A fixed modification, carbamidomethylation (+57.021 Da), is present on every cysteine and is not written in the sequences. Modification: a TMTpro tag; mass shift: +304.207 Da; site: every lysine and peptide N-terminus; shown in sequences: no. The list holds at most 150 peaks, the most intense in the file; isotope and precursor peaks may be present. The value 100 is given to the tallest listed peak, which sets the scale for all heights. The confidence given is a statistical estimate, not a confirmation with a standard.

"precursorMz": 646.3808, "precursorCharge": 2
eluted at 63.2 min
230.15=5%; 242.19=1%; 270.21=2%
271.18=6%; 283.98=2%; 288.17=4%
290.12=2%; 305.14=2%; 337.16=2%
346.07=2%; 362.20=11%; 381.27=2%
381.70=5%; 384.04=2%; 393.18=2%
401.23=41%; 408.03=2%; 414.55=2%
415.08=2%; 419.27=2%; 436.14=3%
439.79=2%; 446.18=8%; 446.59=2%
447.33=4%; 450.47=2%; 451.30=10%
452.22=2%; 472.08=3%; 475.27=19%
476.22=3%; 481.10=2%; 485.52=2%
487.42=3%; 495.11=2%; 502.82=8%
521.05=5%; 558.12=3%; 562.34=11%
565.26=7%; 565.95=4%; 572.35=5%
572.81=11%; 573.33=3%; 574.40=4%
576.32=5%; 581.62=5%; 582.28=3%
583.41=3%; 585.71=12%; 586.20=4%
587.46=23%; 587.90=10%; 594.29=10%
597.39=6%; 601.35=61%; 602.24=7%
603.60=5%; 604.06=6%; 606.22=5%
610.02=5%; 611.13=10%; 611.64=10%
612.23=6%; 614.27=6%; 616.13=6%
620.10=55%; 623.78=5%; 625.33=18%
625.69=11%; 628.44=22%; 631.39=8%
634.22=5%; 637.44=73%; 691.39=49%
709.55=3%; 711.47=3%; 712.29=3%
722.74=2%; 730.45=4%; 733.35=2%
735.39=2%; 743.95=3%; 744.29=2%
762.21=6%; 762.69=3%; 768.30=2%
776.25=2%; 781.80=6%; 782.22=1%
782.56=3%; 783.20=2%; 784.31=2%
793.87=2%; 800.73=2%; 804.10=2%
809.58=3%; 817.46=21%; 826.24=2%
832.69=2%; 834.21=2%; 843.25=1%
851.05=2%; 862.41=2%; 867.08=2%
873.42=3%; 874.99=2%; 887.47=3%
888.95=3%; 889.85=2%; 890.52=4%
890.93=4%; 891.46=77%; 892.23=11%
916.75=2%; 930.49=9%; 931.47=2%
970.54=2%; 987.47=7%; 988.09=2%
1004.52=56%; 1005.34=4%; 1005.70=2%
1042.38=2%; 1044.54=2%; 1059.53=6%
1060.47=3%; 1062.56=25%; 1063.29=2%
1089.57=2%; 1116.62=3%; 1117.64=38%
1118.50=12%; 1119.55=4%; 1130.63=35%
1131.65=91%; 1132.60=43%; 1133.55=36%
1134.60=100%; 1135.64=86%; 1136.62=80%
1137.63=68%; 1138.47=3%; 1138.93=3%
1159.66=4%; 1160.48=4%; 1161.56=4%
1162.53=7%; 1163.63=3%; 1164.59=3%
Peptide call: GISEAEIIR, probability 99%
Calculated mass: 1290.7468 Da
Intensity explained: 32%
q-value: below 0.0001
Protein match: Ribbon-helix-helix protein CopG domain-containing protein (KY5_4210, A0A291QCC7)
Taxon: Streptomyces formicae
Neutral mass: 1290.747 Da
Residues whose order the peaks leave open: A5-E6
Fragment matches:
270.21 y2-H2O
271.18 y2-NH3
288.17 y2
362.20 b1
401.23 y3
475.27 b2
476.22 b2 M+1
562.34 b3
583.41 y5-H2O
601.35 y5
602.24 y5 M+1
637.44 prec-H2O++
691.39 b4
730.45 y6
817.46 y7
873.42 b6-H2O
891.46 b6
930.49 y8
931.47 y8 M+1
1004.52 b7
1005.34 b7 M+1
1117.64 b8
1118.50 b8 M+1

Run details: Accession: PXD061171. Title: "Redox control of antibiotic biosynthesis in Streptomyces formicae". The sample under study is from Streptomyces formicae. The sample: material: whole-cell biomass; medium: SFM agar; time: 5 days growth. Cleaved with trypsin. The instrument was Orbitrap Eclipse, and the fragmentation method was CID. Fragment masses are of low resolution, good to about 0.5 m/z.